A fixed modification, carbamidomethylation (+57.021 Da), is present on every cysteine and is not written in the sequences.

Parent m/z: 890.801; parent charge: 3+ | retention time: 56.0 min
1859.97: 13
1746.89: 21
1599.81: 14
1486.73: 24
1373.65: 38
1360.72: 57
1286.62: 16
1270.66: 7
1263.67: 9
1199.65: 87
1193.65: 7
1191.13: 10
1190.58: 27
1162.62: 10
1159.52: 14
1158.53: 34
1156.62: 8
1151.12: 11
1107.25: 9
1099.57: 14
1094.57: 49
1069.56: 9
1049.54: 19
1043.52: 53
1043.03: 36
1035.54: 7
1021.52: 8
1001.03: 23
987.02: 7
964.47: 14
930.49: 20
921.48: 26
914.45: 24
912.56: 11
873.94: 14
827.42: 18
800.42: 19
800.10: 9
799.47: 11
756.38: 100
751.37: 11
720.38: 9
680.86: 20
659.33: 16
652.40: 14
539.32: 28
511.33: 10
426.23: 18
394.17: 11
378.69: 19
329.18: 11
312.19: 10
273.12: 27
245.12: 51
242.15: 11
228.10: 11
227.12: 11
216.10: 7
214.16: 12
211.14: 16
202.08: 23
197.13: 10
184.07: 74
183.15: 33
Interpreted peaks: {"659.33": "y5", "756.38": "y6 +P", "378.69": "y6++", "827.42": "y7 +A", "914.45": "y8 +S", "1158.53": "y10 +DE", "1286.62": "y11 +K", "1373.65": "y12 +S", "1486.73": "y13 +L", "1599.81": "y14 +L", "1746.89": "y15 +F", "873.94": "y15++", "1859.97": "y16 +I", "930.49": "y16++", "987.02": "y17++ +I", "1094.57": "y19++ +TN", "1151.12": "y20++ +I", "1199.65": "y21++ +P", "1263.67": "y23++ +GA", "202.08": "b3 +GSG", "273.12": "b4 +A", "921.48": "y16-H2O++", "1035.54": "y18-NH3++", "1191.13": "y21-NH3++", "184.07": "b3-H2O", "245.12": "a4", "183.15": "internal PI-CO", "211.14": "internal PI", "216.10": "internal TN", "312.19": "internal PIT", "329.18": "internal ITN", "426.23": "internal PITN", "539.32": "internal PITNI", "652.40": "internal PITNII"}
Ranking:
- GSGAPITNIIFLLSKDESAPPSYHR: 0.99
Calculated mass: 2669.3813 Da | Bond coverage: 17 of 24 | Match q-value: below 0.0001 | Protein: MABP domain-containing protein (FRAAL0413, Q0RTL0) | Protein positions: 43-67 | Neutral mass: 2669.381 Da | Stretches of unproven order: G1-S2, T7-N8, D16-E17, P21-R25

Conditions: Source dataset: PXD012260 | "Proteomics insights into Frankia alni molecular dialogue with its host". The sample comes from Frankia alni ACN14a. Sample conditions: strain: ACN14a. Enzymatic digestion was performed using trypsin. For these measurements the instrument was Q Exactive.